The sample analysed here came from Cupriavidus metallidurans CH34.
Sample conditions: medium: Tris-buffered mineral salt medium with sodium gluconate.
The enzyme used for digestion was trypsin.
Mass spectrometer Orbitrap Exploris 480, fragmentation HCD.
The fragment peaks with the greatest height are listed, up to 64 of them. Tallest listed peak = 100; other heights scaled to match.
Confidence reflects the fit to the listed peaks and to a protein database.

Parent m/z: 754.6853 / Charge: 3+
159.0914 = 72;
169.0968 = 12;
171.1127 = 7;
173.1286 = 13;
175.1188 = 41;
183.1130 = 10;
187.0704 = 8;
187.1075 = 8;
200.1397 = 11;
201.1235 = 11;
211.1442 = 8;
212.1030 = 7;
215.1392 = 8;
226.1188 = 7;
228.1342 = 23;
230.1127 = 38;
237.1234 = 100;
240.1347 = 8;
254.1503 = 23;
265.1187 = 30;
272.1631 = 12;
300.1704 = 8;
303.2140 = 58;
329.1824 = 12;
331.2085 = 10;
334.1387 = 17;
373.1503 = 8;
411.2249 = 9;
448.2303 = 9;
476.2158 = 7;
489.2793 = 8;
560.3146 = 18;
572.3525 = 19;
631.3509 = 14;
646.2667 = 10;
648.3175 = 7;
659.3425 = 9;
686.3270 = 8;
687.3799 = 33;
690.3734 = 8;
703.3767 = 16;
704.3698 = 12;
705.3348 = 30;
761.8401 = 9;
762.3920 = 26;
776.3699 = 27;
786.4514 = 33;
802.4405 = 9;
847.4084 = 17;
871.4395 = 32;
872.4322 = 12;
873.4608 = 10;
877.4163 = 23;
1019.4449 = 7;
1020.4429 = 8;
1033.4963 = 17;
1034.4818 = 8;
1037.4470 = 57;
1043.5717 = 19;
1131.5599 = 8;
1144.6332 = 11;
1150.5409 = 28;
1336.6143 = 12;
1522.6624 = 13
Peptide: TYTQVFGEWLC(cam)DMAAADKR
Estimated confidence: almost certain
Modifications: carbamidomethylation on C11
Molecular formula: C99H148N26O31S2
Theoretical neutral mass: 2261.0245 Da
Precursor mass error: +4.2 ppm
Intensity explained: 56%
Bonds covered: 12 of 18
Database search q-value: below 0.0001
Protein: 1-deoxy-D-xylulose-5-phosphate synthase (dxs, Q1LK34)
Location: 320-338
Observed mass: 2261.034 Da
Order not shown by the fragments: T1-Y2, T3-F6, G7-E8, A16-D17
Peak annotations: 175.1188 = y1; 303.2140 = y2; 489.2793 = y4; 560.3146 = y5; 631.3509 = y6; 762.3920 = y7; 877.4163 = y8; 1037.4470 = y9; 1150.5409 = y10; 1336.6143 = y11; 1522.6624 = y13; 761.8401 = y13++; 265.1187 = b2; 1019.4449 = y9-H2O; 476.2158 = b4-H2O; 237.1234 = a2; 187.0704 = GE internal; 200.1397 = QV-CO internal; 212.1030 = TQ-H2O internal; 228.1342 = QV internal; 230.1127 = TQ internal; 329.1824 = TQV internal; 334.1387 = FGE internal; 373.1503 = GEW internal; 159.0914 = imm. W; 1020.4429 = y9-H2O 13C
Further peaks fit a co-eluting peptide: WLSLPQGEGYVWAAGEAAAMR, charge 3, m/z 755.04; its peaks: 300.1704 = b2; 448.2303 = y4; 648.3175 = y6; 705.3348 = y7; 776.3699 = y8; 847.4084 = y9